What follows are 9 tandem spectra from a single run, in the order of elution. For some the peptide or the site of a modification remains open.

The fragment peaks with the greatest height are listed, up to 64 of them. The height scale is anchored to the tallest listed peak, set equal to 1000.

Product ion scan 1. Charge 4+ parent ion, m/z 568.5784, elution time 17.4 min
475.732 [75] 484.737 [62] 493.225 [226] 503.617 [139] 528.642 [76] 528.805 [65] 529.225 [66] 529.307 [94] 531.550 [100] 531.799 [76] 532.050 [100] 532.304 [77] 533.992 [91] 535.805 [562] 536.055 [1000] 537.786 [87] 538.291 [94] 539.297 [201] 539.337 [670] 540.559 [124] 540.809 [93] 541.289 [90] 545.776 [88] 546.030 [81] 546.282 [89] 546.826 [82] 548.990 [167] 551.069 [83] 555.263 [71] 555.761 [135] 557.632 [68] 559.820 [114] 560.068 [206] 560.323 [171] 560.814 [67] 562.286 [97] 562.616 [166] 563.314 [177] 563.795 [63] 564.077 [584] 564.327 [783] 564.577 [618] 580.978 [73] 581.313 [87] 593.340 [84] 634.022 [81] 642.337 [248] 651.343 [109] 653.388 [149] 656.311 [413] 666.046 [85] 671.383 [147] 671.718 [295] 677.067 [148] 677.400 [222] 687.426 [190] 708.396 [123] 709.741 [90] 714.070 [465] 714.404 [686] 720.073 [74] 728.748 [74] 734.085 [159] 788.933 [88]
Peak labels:
687.43 → y11^2
539.34 → y13^3
653.39 → y16^3
677.07 → y17^3
734.09 → y19^3
541.29 → b6
656.31 → b7
503.62 → b14^3
671.38 → b18^3
714.07 → b19^3
562.29 → b11-NH3^2
564.08 → p-H2O^4
564.33 → p-H2O^4 isotope
564.58 → p-H2O^4 2nd isotope
671.72 → b18^3 isotope
677.40 → y17^3 isotope
714.40 → b19^3 isotope
Proposed peptide: AGNAARDNKKNRIVPRHIQL 90%
Measured neutral mass: 2270.284 Da

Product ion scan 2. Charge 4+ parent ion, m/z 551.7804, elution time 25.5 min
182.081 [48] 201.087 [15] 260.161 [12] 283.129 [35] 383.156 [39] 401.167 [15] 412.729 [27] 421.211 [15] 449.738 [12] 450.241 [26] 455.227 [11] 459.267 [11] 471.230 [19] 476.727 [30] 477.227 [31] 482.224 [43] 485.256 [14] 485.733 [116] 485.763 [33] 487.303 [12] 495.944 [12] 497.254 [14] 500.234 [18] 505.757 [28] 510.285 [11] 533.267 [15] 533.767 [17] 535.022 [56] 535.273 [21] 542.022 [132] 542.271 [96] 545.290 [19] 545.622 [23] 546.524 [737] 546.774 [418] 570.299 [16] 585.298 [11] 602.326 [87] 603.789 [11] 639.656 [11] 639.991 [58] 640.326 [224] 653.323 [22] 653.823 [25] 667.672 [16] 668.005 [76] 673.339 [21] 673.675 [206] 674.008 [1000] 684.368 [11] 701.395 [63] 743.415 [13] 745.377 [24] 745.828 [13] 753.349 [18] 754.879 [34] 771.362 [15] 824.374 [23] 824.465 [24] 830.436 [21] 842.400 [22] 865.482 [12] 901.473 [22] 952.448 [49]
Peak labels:
201.09 → b2
421.21 → b9^2
542.27 → b12^2
673.34 → y13-H2O^2
753.35 → b8-NH3
824.37 → b9-NH3
533.27 → b12-H2O^2
533.77 → b12-NH3^2
Proposed peptide: EAAAAERAAGKGPAFSIDDFPL 35% / AQAPAGDAAAAGPVAATTSRPQQP 25%
Different peptides fit this precursor.
Measured neutral mass: 2203.092 Da

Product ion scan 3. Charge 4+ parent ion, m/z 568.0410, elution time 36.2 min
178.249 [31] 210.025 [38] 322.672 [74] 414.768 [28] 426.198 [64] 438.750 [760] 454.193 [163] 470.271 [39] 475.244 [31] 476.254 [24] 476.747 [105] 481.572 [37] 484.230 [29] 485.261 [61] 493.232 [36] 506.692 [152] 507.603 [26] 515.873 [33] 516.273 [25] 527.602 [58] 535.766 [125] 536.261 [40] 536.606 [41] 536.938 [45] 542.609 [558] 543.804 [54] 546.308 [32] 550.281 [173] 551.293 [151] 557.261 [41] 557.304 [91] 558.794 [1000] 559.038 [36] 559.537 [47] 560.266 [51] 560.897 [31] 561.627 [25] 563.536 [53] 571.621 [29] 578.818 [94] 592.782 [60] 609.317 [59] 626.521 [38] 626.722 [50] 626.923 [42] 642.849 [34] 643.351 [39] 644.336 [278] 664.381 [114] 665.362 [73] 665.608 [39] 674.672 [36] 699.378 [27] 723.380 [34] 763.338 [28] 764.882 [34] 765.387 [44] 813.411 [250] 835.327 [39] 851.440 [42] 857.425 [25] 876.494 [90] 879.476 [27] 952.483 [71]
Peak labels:
578.82 → y11^2
642.85 → y12^2
764.88 → y14^2
813.41 → y15^2
542.61 → y15^3
571.62 → y16^3
557.30 → b5
644.34 → b6
322.67 → b6^2
493.23 → b9^2
557.26 → b10^2
592.78 → b11^2
723.38 → b7-H2O
484.23 → b9-H2O^2
563.54 → p-H2O^4
643.35 → y12^2 isotope
765.39 → y14^2 isotope
Proposed peptide: RSLEASPDEQAAEEVGSKRPL 90%
Organism: Chlamydomonas reinhardtii
Measured neutral mass: 2268.135 Da

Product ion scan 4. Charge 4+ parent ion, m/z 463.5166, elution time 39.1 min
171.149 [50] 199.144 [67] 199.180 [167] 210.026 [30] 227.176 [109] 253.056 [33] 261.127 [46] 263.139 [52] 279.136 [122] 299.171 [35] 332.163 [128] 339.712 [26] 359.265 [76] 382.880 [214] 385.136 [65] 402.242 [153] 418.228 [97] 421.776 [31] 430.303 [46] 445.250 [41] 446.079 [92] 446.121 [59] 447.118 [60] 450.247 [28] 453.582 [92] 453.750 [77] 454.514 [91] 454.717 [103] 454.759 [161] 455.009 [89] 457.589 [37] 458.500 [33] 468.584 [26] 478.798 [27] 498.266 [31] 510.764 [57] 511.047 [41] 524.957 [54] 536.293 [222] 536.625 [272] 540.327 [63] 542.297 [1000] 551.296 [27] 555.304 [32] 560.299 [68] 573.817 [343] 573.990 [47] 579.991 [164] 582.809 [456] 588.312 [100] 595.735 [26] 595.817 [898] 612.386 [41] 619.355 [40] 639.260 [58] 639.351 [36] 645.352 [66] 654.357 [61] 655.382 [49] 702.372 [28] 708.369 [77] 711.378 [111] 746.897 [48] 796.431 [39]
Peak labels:
359.27 → y3
430.30 → y4
542.30 → y15^3
579.99 → y16^3
227.18 → b2
654.36 → b12^2
711.38 → b13^2
746.90 → b14^2
498.27 → b14^3
796.43 → b15^2
573.99 → b16^3
573.82 → b10-NH3^2
645.35 → b12-H2O^2
702.37 → b13-H2O^2
199.18 → a2
Proposed peptide: LITNVRIHDTGSNAVKL 90%
Organism: Chlamydomonas reinhardtii
Measured neutral mass: 1850.037 Da

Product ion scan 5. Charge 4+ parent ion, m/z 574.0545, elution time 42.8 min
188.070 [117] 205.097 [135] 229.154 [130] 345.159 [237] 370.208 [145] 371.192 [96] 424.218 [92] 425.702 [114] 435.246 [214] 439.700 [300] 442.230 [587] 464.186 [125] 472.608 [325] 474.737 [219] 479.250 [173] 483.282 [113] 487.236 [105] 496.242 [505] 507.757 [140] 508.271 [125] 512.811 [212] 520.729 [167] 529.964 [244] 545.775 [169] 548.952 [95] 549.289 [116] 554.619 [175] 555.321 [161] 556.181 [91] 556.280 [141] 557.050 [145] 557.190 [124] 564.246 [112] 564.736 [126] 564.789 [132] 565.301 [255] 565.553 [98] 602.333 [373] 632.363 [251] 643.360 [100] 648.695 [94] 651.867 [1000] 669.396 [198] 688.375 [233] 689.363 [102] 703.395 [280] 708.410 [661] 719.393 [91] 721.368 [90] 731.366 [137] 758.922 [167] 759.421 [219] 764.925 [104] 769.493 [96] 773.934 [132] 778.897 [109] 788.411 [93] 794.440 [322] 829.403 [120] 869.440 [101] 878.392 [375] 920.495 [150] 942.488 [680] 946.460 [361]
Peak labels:
632.36 → y6
719.39 → y7
602.33 → y11^2
651.87 → y12^2
708.41 → y13^2
472.61 → y13^3
688.38 → y19^3
878.39 → b8
439.70 → b8^2
496.24 → b9^2
545.78 → b10^2
731.37 → b13^2
554.62 → b15^3
721.37 → b20^3
442.23 → b4-CH4SO
487.24 → b9-H2O^2
778.90 → b14-H2O^2
Proposed peptide: TEM(ox)KESGVIVEKNLSDSKVAL 90%
Measured neutral mass: 2292.189 Da

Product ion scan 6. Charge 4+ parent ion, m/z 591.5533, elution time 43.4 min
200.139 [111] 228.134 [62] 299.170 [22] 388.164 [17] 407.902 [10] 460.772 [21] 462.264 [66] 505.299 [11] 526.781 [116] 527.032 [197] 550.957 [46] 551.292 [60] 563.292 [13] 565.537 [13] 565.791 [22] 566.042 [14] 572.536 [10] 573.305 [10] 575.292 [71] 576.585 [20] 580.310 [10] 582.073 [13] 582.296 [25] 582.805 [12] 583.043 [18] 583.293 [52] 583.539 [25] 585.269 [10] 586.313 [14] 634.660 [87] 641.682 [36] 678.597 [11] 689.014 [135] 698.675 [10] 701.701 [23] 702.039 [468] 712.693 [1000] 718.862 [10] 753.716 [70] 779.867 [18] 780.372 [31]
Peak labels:
580.31 → y10^2
634.66 → y17^3
689.01 → y18^3
712.69 → y19^3
228.13 → b2
299.17 → b3
200.14 → a2
Proposed peptide: NIAYPATGC(cam)QKKLEVDDEAKL 60%
Measured neutral mass: 2362.184 Da

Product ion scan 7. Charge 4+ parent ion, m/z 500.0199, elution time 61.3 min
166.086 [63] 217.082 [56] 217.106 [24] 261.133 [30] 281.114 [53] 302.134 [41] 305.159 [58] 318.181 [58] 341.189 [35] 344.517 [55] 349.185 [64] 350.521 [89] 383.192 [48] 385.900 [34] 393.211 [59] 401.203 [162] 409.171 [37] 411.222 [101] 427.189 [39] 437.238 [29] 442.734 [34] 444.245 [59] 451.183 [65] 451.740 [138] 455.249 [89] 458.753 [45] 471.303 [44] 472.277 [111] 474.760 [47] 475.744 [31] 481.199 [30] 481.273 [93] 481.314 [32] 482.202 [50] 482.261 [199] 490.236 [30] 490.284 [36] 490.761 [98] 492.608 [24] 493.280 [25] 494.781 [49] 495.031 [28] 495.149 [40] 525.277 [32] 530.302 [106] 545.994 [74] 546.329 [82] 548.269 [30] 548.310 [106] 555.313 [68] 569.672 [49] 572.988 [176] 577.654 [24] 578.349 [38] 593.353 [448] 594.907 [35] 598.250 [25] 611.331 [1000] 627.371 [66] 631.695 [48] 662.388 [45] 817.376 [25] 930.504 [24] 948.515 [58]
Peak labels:
166.09 → y1
281.11 → y2
409.17 → y4
948.52 → y9
474.76 → y9^2
482.26 → y17^4
475.74 → b8^2
525.28 → b9^2
350.52 → b9^3
492.61 → b13^3
530.30 → b14^3
572.99 → b16^3
611.33 → b17^3
930.50 → y9-H2O
Proposed peptide: ARHNEIQTVNIKALGADF 90%
Organism: Chlamydomonas reinhardtii
Measured neutral mass: 1996.050 Da

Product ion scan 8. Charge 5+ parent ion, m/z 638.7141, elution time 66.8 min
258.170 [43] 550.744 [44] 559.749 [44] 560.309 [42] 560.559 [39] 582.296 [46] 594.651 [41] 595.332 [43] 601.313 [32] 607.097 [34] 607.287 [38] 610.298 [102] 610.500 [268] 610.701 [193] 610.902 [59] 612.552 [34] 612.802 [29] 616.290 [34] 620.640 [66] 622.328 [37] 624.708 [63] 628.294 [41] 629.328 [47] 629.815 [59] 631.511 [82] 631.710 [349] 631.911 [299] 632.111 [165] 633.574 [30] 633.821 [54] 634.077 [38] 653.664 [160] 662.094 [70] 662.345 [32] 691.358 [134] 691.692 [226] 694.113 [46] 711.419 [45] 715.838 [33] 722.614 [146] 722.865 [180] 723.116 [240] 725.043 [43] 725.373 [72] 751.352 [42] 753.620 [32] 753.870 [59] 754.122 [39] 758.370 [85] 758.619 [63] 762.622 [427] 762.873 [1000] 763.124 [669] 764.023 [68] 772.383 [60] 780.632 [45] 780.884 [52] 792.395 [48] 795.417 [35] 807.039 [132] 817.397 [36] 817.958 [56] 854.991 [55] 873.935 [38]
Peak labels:
582.30 → y15^3
620.64 → y16^3
653.66 → y17^3
691.36 → y18^3
725.04 → y19^3
792.40 → y21^3
610.30 → y26^5
559.75 → b10^2
616.29 → b11^2
550.74 → b10-H2O^2
607.29 → b11-H2O^2
610.50 → y26^5 isotope
610.70 → y26^5 2nd isotope
610.90 → y26^5 3rd isotope
691.69 → y18^3 isotope
725.37 → y19^3 isotope
Proposed peptide: AAC(cam)DQLRDSTLVDM(ox)GVRLEDRPDGKAVW 90%
Organism: Chlamydomonas reinhardtii
Measured neutral mass: 3188.534 Da

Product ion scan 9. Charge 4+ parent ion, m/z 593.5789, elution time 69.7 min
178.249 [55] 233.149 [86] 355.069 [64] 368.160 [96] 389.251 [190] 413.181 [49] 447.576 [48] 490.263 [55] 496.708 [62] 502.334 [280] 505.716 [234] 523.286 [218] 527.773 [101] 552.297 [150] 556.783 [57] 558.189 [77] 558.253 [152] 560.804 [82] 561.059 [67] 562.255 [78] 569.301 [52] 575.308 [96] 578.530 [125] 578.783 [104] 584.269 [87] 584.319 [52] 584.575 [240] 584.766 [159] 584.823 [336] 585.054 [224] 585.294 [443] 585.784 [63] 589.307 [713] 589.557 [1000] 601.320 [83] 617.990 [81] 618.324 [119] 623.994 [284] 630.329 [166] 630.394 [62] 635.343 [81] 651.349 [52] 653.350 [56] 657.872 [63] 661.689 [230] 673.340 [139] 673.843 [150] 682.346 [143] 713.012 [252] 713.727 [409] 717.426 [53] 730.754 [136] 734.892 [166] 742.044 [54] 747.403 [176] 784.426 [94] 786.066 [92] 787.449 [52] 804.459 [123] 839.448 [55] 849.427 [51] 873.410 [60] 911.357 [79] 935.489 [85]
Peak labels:
233.15 → y2
389.25 → y3
502.33 → y4
630.39 → y5
717.43 → y6
804.46 → y7
635.34 → b11^2
447.58 → b12^3
734.89 → b13^2
490.26 → b13^3
784.43 → b14^2
523.29 → b14^3
552.30 → b15^3
935.49 → b17^2
623.99 → b17^3
661.69 → b18^3
713.73 → b19^3
747.40 → b20^3
Proposed peptide: KREEEILTAQAAQVSSQIRTL 99%
Organism: Chlamydomonas reinhardtii
Measured neutral mass: 2370.286 Da

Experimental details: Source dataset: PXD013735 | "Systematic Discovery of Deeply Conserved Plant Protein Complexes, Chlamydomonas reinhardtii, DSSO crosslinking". Sample source (organism): Chlamydomonas reinhardtii. Native lysate fractionated on BioSep SEC-s-4000; fractions crosslinked with 0.5 mM DSSO for 1 h, ultrafiltered, reduced/alkylated, digested with trypsin or chymotrypsin, C18 desalted; Orbitrap Fusion Lumos, 135 min data-dependent MS2 (CID) and MS3 (HCD) crosslink method. Recorded for this sample: run type: fraction series; strain: UTEX 90; material: whole-cell native extract; treatment: DSSO crosslinking (0.5 mM, 1 hour); extract: size exclusion chromatography fraction of native extract; fraction: SEC fraction 14. Enzyme used for proteolysis: chymotrypsin. Which instrument and fragmentation? Orbitrap Fusion Lumos and CID.